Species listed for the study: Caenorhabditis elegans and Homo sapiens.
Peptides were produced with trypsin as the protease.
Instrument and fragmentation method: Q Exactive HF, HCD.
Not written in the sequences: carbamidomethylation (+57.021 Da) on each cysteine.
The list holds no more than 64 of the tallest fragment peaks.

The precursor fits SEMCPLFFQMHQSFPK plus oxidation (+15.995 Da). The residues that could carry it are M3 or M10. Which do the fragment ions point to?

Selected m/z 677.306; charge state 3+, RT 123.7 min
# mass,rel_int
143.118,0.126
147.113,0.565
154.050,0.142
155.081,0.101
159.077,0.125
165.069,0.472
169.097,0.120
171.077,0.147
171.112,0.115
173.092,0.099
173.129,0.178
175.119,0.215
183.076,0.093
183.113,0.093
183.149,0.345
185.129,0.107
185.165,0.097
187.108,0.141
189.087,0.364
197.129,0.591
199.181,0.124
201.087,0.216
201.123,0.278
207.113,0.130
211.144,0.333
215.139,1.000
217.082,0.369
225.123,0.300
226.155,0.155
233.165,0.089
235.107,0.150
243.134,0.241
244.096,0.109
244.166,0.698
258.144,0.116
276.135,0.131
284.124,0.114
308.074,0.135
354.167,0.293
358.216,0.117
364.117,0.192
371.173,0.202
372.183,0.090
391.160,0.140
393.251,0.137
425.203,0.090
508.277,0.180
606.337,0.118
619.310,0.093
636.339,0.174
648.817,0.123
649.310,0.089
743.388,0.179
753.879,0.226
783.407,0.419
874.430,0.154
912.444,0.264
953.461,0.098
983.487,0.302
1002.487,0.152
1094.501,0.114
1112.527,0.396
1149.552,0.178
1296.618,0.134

When tested against b(3) at 364.117, y(12)++ at 753.879 and y(9) at 1149.552, the placement at M3 holds and the placement at M10 does not. M3 carries the modification: SEM[+15.9949]CPLFFQMHQSFPK.

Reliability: near certain, 99%
Assignments: 147.113 (y(1)), 189.087 (a(2)), 217.082 (b(2)), 226.155 (y(2)-H2O), 244.166 (y(2)), 358.216 (int. PLF), 364.117 (b(3)), 371.173 (int. CPL), 648.817 (y(10)++), 743.388 (y(6)), 753.879 (y(12)++), 874.430 (y(7)), 1002.487 (y(8)), 1149.552 (y(9)), 1296.618 (y(10))
Likely co-fragmented peptide: EIEAEFQDFVK (2+), giving 243.134 (b(2)), 393.251 (y(3)), 508.277 (y(4)), 636.339 (y(5)), 783.407 (y(6)), 912.444 (y(7)), 983.487 (y(8)), 1112.527 (y(9))